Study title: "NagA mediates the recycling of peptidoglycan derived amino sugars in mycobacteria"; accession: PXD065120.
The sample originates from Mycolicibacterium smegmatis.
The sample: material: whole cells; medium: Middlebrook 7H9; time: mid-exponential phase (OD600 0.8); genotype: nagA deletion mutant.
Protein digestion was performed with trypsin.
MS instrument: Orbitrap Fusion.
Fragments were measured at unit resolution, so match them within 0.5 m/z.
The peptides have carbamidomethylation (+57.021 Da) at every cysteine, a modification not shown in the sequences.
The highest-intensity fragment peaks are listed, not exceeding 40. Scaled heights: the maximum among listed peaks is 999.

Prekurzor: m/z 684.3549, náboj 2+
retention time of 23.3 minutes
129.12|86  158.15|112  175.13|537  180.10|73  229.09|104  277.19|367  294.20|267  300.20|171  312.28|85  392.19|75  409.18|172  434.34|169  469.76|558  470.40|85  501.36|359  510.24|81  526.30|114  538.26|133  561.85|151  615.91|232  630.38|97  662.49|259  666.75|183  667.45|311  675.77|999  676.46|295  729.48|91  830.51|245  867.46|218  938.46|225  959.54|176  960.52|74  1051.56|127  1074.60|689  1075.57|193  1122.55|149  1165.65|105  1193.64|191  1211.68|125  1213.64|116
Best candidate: HRDETVEAIAAR (confidence 99%)
Formula: C56H94N20O20
Precursor error: -0.1 ppm
Matched intensity: 83%
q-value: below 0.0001
Organism: Mycolicibacterium smegmatis
Measured neutral mass: 1366.695 Da
Ions assigned:
| m/z | ion |
|---|---|
| 158.15 | y1-17 |
| 175.13 | y1 |
| 229.09 | y2-17 |
| 277.19 | b2-17 |
| 294.20 | b2 |
| 300.20 | y3-17 |
| 392.19 | b3-17 |
| 409.18 | b3 |
| 434.34 | b7^2 |
| 469.76 | b8^2 |
| 501.36 | y5 |
| 510.24 | a4 |
| 526.30 | b9^2 |
| 538.26 | b4 |
| 561.85 | b10^2 |
| 615.91 | y11^2 |
| 630.38 | y6 |
| 675.77 | parent-18^2 |
| 729.48 | y7 |
| 830.51 | y8 |
| 867.46 | b7 |
| 938.46 | b8 |
| 959.54 | y9 |
| 960.52 | y9+i |
| 1051.56 | b9 |
| 1074.60 | y10 |
| 1075.57 | y10+i |
| 1122.55 | b10 |
| 1165.65 | a11 |
| 1193.64 | b11 |
| 1213.64 | y11-17 |